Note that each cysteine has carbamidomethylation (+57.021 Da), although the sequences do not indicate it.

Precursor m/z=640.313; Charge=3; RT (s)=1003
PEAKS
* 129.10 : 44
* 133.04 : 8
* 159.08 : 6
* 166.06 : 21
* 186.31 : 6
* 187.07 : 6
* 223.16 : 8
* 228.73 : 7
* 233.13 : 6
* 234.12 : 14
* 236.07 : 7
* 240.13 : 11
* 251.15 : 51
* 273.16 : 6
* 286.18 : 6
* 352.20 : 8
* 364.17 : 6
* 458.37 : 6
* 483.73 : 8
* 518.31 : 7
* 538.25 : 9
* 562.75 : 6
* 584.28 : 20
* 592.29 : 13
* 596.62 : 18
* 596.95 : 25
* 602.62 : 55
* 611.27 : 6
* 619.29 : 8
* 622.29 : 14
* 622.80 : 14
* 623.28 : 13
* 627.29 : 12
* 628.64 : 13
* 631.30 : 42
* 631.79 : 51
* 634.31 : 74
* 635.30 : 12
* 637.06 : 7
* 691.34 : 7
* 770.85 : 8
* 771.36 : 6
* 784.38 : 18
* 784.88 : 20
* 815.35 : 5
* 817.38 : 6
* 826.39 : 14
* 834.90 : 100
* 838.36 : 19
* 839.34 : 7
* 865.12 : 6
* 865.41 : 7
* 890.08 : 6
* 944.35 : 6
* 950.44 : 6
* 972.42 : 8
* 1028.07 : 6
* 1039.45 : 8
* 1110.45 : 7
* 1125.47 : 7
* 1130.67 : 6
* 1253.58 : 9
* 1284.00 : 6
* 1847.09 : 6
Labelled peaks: y4 592.29, y6 +CI 865.41, y9 +PYQ 1253.58, y9++ 627.29, y10++ +K 691.34, y12++ +GE 784.38, y13++ +T 834.90, y14+++ +H 602.62, b2 +IH 251.15, b3 +T 352.20, y1-H2O 129.10, y13-NH3++ 826.39, a2 223.16, prec-H2O+++ 634.31, Imm-C(cam) 133.04, y12++ isotope 784.88
Likeliest peptide: IHTGEKPYQCIECRK 90%
PTMs: only the fixed ones | Formula: C81H131N25O25S2 | Explained intensity: 47% | Observed mass: 1917.917 Da

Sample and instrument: Experimental condition: run type: standard. Fragmentation: HCD. Material: synthetic peptides.